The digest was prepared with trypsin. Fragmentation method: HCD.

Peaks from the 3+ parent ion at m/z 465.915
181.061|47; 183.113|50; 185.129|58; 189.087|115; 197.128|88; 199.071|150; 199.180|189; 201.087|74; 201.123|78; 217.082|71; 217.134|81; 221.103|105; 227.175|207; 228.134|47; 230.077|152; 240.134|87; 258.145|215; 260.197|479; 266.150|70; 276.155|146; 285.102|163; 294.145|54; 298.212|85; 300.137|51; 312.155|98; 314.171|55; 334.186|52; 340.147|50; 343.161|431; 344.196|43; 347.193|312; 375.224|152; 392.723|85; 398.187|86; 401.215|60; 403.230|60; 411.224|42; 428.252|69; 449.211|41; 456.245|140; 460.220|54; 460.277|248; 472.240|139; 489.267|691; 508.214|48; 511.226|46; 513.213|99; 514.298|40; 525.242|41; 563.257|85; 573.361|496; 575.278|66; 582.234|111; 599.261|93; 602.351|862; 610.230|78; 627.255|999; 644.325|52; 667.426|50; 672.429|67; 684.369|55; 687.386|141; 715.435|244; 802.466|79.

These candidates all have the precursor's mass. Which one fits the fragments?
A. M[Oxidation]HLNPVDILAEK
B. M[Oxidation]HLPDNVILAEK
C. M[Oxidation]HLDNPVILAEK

Option C. In terms of matched b and y ions, the counts are 6 for A, 7 for B and 9 for C.

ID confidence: 0.99
Peak identities:
221.103: b2-CH4SO
258.145: y2-H2O
276.155: y2
285.102: b2
298.212: int. ILA
314.171: int. LAE
334.186: b3-CH4SO
343.161: int. LDN
347.193: y3
398.187: b3
449.211: b4-CH4SO
460.220: b8-NH3 2+
460.277: y4
513.213: b4
563.257: b5-CH4SO
573.361: y5
599.261: a5
610.230: b5-NH3
627.255: b5
672.429: y6
Likely also present: ESLLNDIK, 2+, precursor 466.26. Ions: b2 217.082, y2 260.197, y3 375.224, y4 489.267, y5 602.351, y6 715.435, y7 802.466